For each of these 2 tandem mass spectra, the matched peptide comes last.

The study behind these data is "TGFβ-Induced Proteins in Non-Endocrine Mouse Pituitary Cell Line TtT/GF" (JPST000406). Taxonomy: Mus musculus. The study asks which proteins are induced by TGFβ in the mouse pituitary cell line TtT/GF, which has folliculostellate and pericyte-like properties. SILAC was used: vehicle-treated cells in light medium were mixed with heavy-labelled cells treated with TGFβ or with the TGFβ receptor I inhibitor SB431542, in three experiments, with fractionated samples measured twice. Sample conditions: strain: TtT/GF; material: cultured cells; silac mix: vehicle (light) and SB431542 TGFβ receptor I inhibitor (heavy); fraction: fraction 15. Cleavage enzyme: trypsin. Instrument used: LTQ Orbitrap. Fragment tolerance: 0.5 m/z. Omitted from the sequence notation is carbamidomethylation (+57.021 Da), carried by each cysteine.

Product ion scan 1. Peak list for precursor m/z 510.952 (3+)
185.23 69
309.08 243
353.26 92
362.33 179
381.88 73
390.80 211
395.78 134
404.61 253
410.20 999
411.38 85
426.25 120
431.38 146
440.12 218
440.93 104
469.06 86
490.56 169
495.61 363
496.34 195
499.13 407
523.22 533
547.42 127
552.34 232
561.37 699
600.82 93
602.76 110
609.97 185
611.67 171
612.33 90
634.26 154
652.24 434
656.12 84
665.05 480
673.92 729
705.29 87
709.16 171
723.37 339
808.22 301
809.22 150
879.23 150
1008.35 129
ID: LAQGHTTVAELTQR[Label:13C(6)], confident, 99%
Chemical formula: C58[13C]6H109N21O22; Monoisotopic mass: 1529.8257 Da; Bonds covered: 7 of 13; Measured neutral mass: 1529.834 Da; Order not shown by the fragments: L1-A2, G4-V8, Q13-R14
Annotated peaks: b2+ (185.23), y2+ (309.08), y6++ (362.33), y10-H2O+++ (381.88), b8-H2O++ (395.78), b8++ (404.61), y3+ (410.20), y3+ isotope (411.38), b9-H2O++ (431.38), b9++ (440.12), b10-H2O++ (495.61), y4+ (523.22), b11-H2O++ (552.34), b11++ (561.37), y11-H2O++ (600.82), b12-H2O++ (602.76), y11++ (609.97), b12++ (611.67), y5-H2O+ (634.26), y5+ (652.24), y12++ (673.92), y6-H2O+ (705.29), b7+ or y13++ (709.16), y6+ (723.37), b8+ (808.22), b8+ isotope (809.22), b9+ (879.23), b10+ (1008.35)

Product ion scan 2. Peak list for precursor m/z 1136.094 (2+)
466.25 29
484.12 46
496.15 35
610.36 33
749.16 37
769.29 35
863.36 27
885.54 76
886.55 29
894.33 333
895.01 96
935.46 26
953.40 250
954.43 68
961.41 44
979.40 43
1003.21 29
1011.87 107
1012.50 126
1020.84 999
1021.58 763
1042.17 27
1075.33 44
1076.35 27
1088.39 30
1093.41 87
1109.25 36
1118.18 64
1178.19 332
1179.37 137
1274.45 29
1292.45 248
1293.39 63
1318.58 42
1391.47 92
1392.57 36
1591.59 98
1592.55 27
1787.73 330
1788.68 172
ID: TEPGVPVSLVNPQPSSGHFSTK[Label:13C(6)], probable, 90%
Chemical formula: C94[13C]6H157N27O33; Monoisotopic mass: 2270.1638 Da; Bonds covered: 8 of 21; Measured neutral mass: 2270.173 Da; Order not shown by the fragments: T1-E2, P3-V5, P6-V7, S8-L9, P12-Q13, P14-S15, S16-K22
Annotated peaks: b5+ (484.12), b8-H2O+ (749.16), y7+ (769.29), b9-NH3+ (863.36), y17++ (894.33), y9+ (953.40), y9+ isotope (954.43), b10-H2O+ (961.41), b10+ (979.40), y20-H2O++ (1011.87), y20++ (1020.84), b11-H2O+ (1075.33), b11+ (1093.41), y11+ (1178.19), y11+ isotope (1179.37), y12-H2O+ (1274.45), y12+ (1292.45), y12+ isotope (1293.39), b13+ (1318.58), y13+ (1391.47), y13+ isotope (1392.57), y15+ (1591.59), y15+ isotope (1592.55), y17+ (1787.73), y17+ isotope (1788.68)